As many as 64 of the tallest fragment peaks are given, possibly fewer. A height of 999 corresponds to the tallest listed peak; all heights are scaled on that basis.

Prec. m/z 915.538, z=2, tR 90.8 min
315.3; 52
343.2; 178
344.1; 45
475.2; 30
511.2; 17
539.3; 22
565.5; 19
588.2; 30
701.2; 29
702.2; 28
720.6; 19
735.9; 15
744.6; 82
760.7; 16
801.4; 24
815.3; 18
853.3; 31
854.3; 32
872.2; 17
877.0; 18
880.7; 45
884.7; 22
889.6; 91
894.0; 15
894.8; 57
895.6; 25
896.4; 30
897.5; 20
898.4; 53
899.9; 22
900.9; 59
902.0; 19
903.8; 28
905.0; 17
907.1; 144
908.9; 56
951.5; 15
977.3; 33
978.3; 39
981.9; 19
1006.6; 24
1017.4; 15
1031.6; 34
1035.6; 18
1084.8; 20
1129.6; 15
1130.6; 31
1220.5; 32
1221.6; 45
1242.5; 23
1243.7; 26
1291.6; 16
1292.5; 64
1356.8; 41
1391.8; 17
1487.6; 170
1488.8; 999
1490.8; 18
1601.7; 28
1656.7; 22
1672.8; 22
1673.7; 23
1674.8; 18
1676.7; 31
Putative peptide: (tmt)-LPVANEYLLLSGGVR
Est. probability: 0.99
Monoisotopic mass: 1829.0614 Da | Backbone bonds with an ion: 7 of 14 | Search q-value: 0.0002 | Source protein: Nucleotidyltransferase MB21D2 (Mb21d2, Q8C525)
Labelled peaks:
343.2 b1
475.2 y5
511.2 a3
539.3 b3
588.2 y6
701.2 y7
744.6 y14 2+
853.3 b6
907.1 precursor-NH3 2+
977.3 y9
1129.6 b8
1220.5 y11
1242.5 b9
1487.6 y14

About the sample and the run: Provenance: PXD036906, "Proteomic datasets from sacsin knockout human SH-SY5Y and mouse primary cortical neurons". The biological material was derived from Mus musculus. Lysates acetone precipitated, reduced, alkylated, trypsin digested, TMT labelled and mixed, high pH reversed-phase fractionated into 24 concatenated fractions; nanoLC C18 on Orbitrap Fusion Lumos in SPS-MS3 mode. Proteins were digested with trypsin. The data were collected using CID fragmentation. Low-resolution MS/MS; allow 0.5 m/z on fragment masses.